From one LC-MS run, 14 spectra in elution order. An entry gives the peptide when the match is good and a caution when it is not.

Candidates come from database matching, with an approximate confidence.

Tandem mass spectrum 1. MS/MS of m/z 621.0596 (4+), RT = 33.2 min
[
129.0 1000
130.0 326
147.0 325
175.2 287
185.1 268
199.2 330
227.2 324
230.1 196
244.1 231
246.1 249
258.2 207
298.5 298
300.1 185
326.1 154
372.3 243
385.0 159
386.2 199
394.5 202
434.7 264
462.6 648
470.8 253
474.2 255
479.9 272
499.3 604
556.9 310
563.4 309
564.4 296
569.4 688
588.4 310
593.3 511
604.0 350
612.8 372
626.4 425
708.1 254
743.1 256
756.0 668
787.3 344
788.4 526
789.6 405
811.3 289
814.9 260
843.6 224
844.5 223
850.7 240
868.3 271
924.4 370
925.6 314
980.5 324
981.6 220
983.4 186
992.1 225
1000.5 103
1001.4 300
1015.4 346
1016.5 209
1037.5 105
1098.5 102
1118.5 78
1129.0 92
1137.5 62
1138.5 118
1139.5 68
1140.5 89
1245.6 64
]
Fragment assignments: 129.0 b2; 175.2 y1; 230.1 a3; 246.1 y2; 258.2 b3; 298.5 b6 2+; 372.3 b7 2+; 386.2 b4; 499.3 b5; 593.3 y5; 626.4 y11 2+; 743.1 b7; 787.3 y7; 924.4 y8; 980.5 b18 2+; 992.1 y17 2+; 1037.5 y9; 1118.5 b20 2+; 1138.5 y10; 1139.5 y10 iso1
Best hit: AGEKIPM[+15.9949]TQEEITLHGHAFEAR
Est. probability: 99%
Alternatives: none in contention
Error: -1.0 ppm
Cleavages seen: 15 of 21
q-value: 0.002
Precursor neutral mass: 2480.209 Da

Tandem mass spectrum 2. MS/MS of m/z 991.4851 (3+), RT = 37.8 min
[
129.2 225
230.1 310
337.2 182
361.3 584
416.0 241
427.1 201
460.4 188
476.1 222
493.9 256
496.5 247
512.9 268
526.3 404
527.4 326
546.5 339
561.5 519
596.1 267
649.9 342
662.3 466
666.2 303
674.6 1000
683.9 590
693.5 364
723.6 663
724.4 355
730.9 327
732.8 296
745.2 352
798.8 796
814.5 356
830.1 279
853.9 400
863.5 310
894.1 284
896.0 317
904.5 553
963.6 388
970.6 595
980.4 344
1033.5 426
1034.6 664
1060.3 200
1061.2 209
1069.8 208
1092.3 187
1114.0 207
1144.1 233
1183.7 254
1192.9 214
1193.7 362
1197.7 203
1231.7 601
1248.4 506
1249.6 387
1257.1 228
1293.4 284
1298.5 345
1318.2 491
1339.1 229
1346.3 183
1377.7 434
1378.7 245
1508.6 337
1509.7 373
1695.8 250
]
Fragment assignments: 129.2 y1-H2O; 361.3 y3; 476.1 b9-H3PO4 2+; 526.3 b4; 561.5 y5; 662.3 y6; 732.8 b14 2+; 798.8 b15 2+; 904.5 y8; 970.6 b18 2+; 1033.5 y9; 1092.3 b20 2+; 1197.7 b22-H2O 2+; 1248.4 y11; 1249.6 y11 iso1; 1377.7 y12; 1378.7 y12 iso1; 1508.6 y13; 1509.7 y13 iso1
Best hit: LQRKPSTAS[+79.9663]ASASVMESQENQTSILTK
Est. probability: 35%
Alternatives: LQRKPST[+79.9663]ASASASVMESQENQTSILTK [15%]; LQRKPSTASASAS[+79.9663]VMESQENQTSILTK [15%]; LQRKPSTASAS[+79.9663]ASVMESQENQTSILTK [10%]; other [25%]
Precursor neutral mass: 2971.433 Da

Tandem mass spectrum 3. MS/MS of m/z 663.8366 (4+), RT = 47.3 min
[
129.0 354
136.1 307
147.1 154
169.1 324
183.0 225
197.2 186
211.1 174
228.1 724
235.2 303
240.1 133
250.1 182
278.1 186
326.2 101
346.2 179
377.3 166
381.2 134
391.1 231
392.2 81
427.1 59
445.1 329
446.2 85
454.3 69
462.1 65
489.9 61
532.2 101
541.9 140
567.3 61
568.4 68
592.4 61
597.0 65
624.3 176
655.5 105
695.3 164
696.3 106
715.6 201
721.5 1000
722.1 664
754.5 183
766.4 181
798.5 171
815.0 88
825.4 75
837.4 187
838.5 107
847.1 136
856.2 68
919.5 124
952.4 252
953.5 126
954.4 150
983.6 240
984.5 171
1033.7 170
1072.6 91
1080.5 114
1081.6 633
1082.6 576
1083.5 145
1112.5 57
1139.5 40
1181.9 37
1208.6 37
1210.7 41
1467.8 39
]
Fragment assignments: 129.0 y1-H2O; 136.1 Y immonium; 147.1 y1; 211.1 b2-NH3; 228.1 b2; 381.2 y3; 391.1 b3; 392.2 b3 iso1; 567.3 b14 3+; 624.3 y5; 695.3 y6; 721.5 y19 3+; 722.1 b12 2+; 754.5 y20 3+; 766.4 y7; 798.5 y14 2+; 837.4 y8; 838.5 y8 iso1; 847.1 y22 3+; 952.4 y9; 953.5 y9 iso1; 983.6 y17 2+; 1072.6 y19-H2O 2+; 1080.5 y10; 1081.6 y19 2+; 1208.6 y11
Best hit: LNYVPVEKLEEEKQDAAANESFK isolated at M+1
Est. probability: 99%
Alternatives: none in contention
Cleavages seen: 15 of 22
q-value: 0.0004
Precursor neutral mass: 2651.317 Da (M+1 peak)

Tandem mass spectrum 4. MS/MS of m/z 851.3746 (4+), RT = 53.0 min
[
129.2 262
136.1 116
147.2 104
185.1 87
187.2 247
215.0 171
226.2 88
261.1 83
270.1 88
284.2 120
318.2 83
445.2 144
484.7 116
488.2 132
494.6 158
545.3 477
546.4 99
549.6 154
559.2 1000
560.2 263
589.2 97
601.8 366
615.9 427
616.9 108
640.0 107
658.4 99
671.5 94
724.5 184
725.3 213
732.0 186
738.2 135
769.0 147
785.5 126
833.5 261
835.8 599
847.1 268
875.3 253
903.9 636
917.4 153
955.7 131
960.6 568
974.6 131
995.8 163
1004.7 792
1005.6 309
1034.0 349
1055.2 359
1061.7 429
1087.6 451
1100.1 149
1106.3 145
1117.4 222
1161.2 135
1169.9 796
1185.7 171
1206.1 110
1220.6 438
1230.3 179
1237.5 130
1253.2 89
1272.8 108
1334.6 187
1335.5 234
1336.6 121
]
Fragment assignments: 129.2 y1-H2O; 136.1 Y immonium; 147.2 y1; 261.1 y2; 318.2 y3; 445.2 b5; 488.2 y5; 559.2 b10 2+; 615.9 b11 2+; 725.3 y20 3+; 785.5 b15 2+ or y14 2+; 835.8 y15 2+; 847.1 parent-H2O 4+; 917.4 y16 2+ or b17 2+; 974.6 b18 2+; 1117.4 b10; 1230.3 b11; 1272.8 b23 2+
Best hit: SGNADVYENEIPGGQYTNLHFQAHSM[+15.9949]GLGNK with a calcium ion in place of two protons (+37.947 Da) (unlocalised)
Est. probability: 40%
Alternatives: other [60%]
Precursor neutral mass: 3401.469 Da

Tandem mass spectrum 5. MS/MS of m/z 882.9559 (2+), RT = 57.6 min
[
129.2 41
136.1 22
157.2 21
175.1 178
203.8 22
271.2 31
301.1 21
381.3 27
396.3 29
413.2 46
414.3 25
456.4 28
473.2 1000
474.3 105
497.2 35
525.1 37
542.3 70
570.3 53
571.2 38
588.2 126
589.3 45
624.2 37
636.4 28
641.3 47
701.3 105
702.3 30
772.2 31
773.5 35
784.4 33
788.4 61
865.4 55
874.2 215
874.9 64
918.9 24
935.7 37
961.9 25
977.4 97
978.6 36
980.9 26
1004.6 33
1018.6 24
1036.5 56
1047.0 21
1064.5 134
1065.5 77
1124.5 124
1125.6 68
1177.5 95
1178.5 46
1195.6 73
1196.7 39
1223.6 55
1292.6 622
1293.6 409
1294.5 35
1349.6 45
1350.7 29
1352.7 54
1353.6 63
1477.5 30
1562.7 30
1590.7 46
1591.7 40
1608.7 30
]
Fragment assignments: 175.1 y1; 271.2 y2-NH3; 396.3 b4-NH3; 413.2 b4; 473.2 y4; 474.3 y4 iso1; 525.1 b5-NH3; 542.3 b5; 570.3 y5-H2O; 588.2 y5; 589.3 y5 iso1; 624.2 b6-NH3; 641.3 b6; 701.3 y6; 702.3 y6 iso1; 788.4 b7; 874.2 parent-H2O 2+; 977.4 y8; 978.6 y8 iso1; 1036.5 a9; 1064.5 b9; 1065.5 b9 iso1; 1124.5 y9; 1125.6 y9 iso1; 1177.5 b10; 1178.5 b10 iso1; 1223.6 y10; 1292.6 b11; 1293.6 b11 iso1; 1349.6 b12; 1350.7 b12 iso1; 1352.7 y11; 1562.7 a14; 1590.7 b14; 1591.7 b14 iso1
Best hit: AGQREVFFELN[+0.9840]GQLR
Est. probability: 99%
Alternatives: none in contention
Error: +1.0 ppm
Cleavages seen: 9 of 14
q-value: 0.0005
Precursor neutral mass: 1763.897 Da

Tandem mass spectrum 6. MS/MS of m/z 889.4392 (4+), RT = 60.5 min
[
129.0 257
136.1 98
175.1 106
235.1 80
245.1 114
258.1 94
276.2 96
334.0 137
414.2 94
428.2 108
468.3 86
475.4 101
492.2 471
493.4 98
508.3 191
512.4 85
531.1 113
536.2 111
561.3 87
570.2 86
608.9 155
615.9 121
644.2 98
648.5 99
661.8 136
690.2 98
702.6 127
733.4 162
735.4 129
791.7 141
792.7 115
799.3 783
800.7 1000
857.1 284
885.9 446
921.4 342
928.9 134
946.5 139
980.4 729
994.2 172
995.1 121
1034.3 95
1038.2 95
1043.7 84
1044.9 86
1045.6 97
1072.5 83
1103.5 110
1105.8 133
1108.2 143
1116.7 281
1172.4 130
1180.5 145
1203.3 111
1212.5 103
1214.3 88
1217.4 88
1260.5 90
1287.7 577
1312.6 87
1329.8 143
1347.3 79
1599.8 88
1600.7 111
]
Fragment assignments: 175.1 y1; 468.3 b10 2+; 508.3 a5; 536.2 b5; 661.8 b14 2+; 702.6 y12 2+; 800.7 y14 2+; 885.9 y16 2+; 921.4 b19 2+ or y17 2+; 1103.5 y9; 1116.7 y20 2+; 1180.5 y21 2+; 1329.8 y25-H2O 2+ or y11-NH3; 1599.8 y14
Best hit: AMPHVPSASGSTAQEDFAGLPVGENLKTENTIER isolated at M+1
Est. probability: 90%
Alternatives: none in contention
Cleavages seen: 9 of 33
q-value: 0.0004
Precursor neutral mass: 3553.728 Da (M+1 peak)

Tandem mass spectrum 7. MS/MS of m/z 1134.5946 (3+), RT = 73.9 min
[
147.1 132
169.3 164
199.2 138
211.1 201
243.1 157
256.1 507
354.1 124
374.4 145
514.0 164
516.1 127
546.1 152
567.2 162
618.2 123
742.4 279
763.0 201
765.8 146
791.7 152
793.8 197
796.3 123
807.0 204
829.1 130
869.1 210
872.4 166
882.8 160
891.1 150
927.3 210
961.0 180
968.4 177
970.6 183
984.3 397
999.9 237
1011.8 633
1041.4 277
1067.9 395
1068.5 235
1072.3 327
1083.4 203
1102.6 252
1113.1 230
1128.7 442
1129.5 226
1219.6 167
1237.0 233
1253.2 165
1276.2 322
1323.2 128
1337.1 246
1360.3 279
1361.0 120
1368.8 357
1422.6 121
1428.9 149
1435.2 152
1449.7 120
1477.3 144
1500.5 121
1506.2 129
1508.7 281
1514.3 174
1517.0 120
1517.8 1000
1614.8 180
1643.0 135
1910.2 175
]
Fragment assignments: 256.1 b3; 546.1 y4; 742.4 y6; 807.0 y14 2+; 891.1 y16 2+; 984.3 y8; 1011.8 y28 3+; 1083.4 y9; 1219.6 y22 2+; 1517.0 y28 2+
Best hit: AALLPAEGQLNEEVGQPAIAEDTVNKPVIEER isolated at M+1
Est. probability: 60%
Alternatives: AALLPAEGQLN[+0.9840]EEVGQPAIAEDTVNKPVIEER [20%]; AALLPAEGQLNEEVGQ[+0.9840]PAIAEDTVNKPVIEER [5%]; other [15%]
Precursor neutral mass: 3400.762 Da (M+1 peak)

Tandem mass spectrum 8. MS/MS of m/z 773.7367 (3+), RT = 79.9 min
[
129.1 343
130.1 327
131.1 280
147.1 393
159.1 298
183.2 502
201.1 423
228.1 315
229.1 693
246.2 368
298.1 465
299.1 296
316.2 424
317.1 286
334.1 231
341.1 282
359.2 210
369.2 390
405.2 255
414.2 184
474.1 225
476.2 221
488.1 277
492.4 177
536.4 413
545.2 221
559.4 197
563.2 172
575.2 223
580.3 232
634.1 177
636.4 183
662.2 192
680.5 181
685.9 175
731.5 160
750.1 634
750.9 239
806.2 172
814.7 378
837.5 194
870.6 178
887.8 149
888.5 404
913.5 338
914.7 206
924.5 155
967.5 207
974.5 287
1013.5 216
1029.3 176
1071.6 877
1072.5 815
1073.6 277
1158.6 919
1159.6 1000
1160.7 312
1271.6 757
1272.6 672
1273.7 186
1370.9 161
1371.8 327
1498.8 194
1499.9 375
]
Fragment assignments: 129.1 y1-H2O; 147.1 y1; 201.1 a2; 228.1 y2-H2O; 229.1 b2; 246.2 y2; 298.1 b3-H2O; 316.2 b3; 359.2 y3; 369.2 b4-H2O; 474.1 b5; 536.4 y9 2+; 545.2 b6; 559.4 y5; 580.3 y10 2+; 636.4 y11 2+; 685.9 y12 2+; 750.1 y14 2+; 814.7 y15 2+; 837.5 y7; 924.5 b18 2+; 967.5 y18 2+; 974.5 y8; 1071.6 y9; 1158.6 y10; 1271.6 y11; 1272.6 y11 iso1; 1498.8 y14
Best hit: LDSASAFQ[+0.9840]GAVISPHYDSLLVK
Est. probability: 60%
Alternatives: LDSASAFQGAVISPHYDSLLVK isolated at M+1 [30%]
Precursor neutral mass: 2318.188 Da

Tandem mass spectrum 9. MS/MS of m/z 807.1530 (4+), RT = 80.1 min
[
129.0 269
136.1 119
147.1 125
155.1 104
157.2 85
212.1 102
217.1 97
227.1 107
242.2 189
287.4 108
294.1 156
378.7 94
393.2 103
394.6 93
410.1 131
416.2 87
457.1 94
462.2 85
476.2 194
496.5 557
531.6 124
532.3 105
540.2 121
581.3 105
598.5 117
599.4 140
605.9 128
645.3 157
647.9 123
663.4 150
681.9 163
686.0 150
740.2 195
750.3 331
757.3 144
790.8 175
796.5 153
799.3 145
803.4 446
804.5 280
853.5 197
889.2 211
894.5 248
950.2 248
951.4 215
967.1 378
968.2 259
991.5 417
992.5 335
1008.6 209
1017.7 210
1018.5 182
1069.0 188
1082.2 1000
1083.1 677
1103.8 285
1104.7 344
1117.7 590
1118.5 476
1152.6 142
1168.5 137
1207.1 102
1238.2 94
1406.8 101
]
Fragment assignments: 129.0 y1-H2O; 147.1 y1; 294.1 y2; 393.2 y3; 496.5 y9 2+; 540.2 y4; 581.3 b10 2+; 750.3 y6; 803.4 b7; 804.5 b7 iso1; 853.5 b14 2+; 894.5 y8; 950.2 b8; 967.1 b16 2+; 991.5 y9; 992.5 y9 iso1; 1008.6 b17-H2O 2+ or y26 3+; 1017.7 b17 2+; 1082.2 b18 2+; 1117.7 b19 2+; 1238.2 b22 2+
Best hit: MAERAEDFPNLFRQVQTEAPGSPIFVM[+15.9949]K isolated at M+1
Est. probability: 99%
Alternatives: none in contention
Cleavages seen: 14 of 27
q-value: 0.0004
Protein match: acetyl-CoA carboxylase (LOC108715603, A0A1L8HZX3)
Precursor neutral mass: 3224.583 Da (M+1 peak)

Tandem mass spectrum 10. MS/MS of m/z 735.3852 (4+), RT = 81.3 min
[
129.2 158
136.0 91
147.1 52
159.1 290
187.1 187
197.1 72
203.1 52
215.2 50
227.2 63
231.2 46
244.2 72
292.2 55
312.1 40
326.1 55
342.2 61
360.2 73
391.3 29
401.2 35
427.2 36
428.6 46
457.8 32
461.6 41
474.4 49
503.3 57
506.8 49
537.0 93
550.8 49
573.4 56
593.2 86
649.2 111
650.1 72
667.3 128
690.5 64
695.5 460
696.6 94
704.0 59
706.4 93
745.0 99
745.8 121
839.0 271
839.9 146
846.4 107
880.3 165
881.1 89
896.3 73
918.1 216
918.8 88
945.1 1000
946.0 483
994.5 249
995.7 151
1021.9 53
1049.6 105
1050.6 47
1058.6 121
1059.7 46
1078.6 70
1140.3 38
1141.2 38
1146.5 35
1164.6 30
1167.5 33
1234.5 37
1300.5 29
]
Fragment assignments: 136.0 Y immonium; 159.1 a2; 187.1 b2; 244.2 y2-H2O; 401.2 b4; 503.3 y4; 537.0 y10 2+; 593.2 y11 2+; 667.3 y12 2+; 695.5 y13 2+; 706.4 y20 3+; 745.0 y14 2+; 839.0 y16 2+; 880.3 y24 3+; 918.1 y25 3+; 945.1 y18 2+; 994.5 y19 2+; 1049.6 b9; 1050.6 b9 iso1; 1058.6 y20 2+; 1140.3 y21 2+; 1146.5 b10
Best hit: SVLTEEYKVPDGMVGFIIGRGGEQISR isolated at M+1
Est. probability: 99%
Alternatives: none in contention
Cleavages seen: 15 of 26
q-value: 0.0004
Precursor neutral mass: 2937.512 Da (M+1 peak)

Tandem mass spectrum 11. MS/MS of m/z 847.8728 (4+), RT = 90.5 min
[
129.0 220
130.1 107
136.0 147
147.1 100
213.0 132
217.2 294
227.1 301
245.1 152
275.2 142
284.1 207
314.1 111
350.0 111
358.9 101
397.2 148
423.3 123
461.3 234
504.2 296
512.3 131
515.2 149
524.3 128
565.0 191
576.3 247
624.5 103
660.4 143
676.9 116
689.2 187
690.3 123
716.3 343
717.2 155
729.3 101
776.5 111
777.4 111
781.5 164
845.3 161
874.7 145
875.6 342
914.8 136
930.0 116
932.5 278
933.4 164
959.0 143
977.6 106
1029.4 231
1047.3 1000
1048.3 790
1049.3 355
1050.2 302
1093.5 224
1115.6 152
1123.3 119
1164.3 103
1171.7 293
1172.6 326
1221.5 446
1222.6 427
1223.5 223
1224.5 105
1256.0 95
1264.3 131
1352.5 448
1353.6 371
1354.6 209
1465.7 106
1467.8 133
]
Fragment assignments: 147.1 y1; 275.2 y2; 423.3 b7 2+; 461.3 y3; 504.2 b4; 524.3 b9 2+; 576.3 y4; 676.9 y12 2+; 689.2 y5; 716.3 b6; 717.2 b6 iso1; 781.5 y21 3+; 845.3 b7; 932.5 y17 2+; 1029.4 b9-H2O; 1047.3 b9; 1048.3 b9 iso1; 1123.3 y20 2+; 1171.7 y21 2+; 1172.6 b21 2+; 1352.5 y12; 1353.6 y12 iso1; 1465.7 y13
Best hit: MRSEPDESDPFSFDGPEIM[+15.9949]GCT[-18.0106]GCLIDWKK
Est. probability: 70%
Alternatives: MRSEPDESDPFSFDGPE[-18.0106]IM[+15.9949]GCTGCLIDWKK [5%]; other [25%]
Precursor neutral mass: 3387.462 Da

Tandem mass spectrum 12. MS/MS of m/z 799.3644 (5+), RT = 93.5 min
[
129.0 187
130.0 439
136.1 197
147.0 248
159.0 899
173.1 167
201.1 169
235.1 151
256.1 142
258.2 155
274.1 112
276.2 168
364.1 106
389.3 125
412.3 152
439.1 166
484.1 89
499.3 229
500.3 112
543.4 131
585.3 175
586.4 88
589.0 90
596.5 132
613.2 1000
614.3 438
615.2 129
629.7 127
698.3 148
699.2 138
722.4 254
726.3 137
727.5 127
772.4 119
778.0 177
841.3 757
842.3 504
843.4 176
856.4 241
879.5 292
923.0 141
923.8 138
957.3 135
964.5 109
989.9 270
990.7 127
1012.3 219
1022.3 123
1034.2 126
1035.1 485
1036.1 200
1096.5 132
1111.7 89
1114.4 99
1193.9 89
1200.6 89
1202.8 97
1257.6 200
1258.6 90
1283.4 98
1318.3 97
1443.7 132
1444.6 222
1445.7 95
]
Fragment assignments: 129.0 a1 or y1-H2O; 130.0 y1-NH3; 136.1 Y immonium; 147.0 y1; 159.0 W immonium; 256.1 b2; 276.2 y2; 364.1 b6 2+; 439.1 y3; 499.3 b4; 543.4 y8 2+; 585.3 a5; 613.2 b5; 614.3 b5 iso1; 698.3 a6; 722.4 y11 2+; 726.3 b6; 841.3 b7; 842.3 b7 iso1; 856.4 b14 2+; 923.0 y23 3+; 957.3 y7 or y15 2+; 1096.5 b9-H2O; 1114.4 b9; 1200.6 y9; 1257.6 y10; 1443.7 y11
Best hit: RVENNLDWSLM[+15.9949]CPHE[-18.0106]CPGLEEVWGDKFEELYEK
Est. probability: 55%
Alternatives: RVENNLDWSLM[+15.9949]CPHECPGLE[-18.0106]EVWGDKFEELYEK [15%]; RVENNLDWSLM[+15.9949]CPHECPGLEE[-18.0106]VWGDKFEELYEK [15%]; other [15%]
Precursor neutral mass: 3991.786 Da

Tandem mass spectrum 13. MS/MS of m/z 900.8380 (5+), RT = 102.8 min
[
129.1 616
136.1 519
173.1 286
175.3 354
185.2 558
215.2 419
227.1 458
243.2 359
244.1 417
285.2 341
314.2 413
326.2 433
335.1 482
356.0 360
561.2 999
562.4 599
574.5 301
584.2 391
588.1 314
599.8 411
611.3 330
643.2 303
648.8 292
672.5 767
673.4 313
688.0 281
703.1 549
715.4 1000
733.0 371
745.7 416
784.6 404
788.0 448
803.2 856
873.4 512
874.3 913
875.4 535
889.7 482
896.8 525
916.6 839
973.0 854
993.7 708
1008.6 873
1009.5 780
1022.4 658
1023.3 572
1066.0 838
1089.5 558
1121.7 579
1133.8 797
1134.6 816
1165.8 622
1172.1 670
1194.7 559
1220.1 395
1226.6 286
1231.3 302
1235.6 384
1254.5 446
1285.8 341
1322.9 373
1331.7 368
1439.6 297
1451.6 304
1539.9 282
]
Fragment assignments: 136.1 Y immonium; 215.2 a2; 243.2 b2; 314.2 b3; 335.1 y3; 561.2 y5; 803.2 y7; 874.3 y8; 875.4 y8 iso1; 916.6 b16 2+; 973.0 b17 2+; 1008.6 b18 2+; 1022.4 b9; 1121.7 b20 2+; 1331.7 b23 2+; 1439.6 b25-H2O 2+
Best hit: IEALQTHDNHMVYHAALALIEKYFSGEEADDIALEPEMGK isolated at M+1
Est. probability: 90%
Alternatives: none in contention
Cleavages seen: 12 of 39
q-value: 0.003
Precursor neutral mass: 4499.154 Da (M+1 peak)

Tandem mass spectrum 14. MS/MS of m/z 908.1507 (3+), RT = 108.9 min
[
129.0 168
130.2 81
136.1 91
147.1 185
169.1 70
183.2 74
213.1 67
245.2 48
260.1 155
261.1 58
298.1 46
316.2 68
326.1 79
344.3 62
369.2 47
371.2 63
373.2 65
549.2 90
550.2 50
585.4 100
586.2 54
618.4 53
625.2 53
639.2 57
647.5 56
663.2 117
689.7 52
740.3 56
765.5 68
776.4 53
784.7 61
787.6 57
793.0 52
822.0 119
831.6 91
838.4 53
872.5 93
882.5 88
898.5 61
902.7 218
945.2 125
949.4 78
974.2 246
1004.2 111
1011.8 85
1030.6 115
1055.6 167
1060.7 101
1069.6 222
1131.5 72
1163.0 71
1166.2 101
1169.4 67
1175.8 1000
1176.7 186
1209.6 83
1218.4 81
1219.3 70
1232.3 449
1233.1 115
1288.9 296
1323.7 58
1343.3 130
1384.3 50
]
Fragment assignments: nothing assigned
Best hit: unassigned
Precursor neutral mass: 2721.430 Da

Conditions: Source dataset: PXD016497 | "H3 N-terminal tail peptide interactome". Sampled organism(s): Xenopus laevis. Sample conditions: material: egg extract; extract: biotinylated H3.3 N-terminal tail peptide pull-down, streptavidin beads. Protease for the digest: trypsin. Acquired on Orbitrap Fusion with HCD. Fragment tolerance: 0.5 m/z.